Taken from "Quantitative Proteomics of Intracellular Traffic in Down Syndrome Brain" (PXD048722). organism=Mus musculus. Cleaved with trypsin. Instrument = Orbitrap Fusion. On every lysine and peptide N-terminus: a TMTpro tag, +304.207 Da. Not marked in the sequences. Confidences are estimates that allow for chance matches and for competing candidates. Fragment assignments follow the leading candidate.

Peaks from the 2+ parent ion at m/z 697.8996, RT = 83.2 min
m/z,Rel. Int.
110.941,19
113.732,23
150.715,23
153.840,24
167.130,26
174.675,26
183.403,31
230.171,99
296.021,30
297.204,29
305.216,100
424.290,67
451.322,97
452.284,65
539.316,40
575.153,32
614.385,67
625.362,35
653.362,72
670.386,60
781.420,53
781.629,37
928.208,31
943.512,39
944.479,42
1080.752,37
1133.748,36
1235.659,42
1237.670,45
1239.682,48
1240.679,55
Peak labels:
305.216,cleaved tag
451.322,y1
614.385,y2
625.362,a3
653.362,b3
781.420,b5
944.479,b6
Peptide call: NYAGAYK
Reliability: 0.80
Other candidates: anything else - 0.20
Precursor neutral mass: 1393.785 Da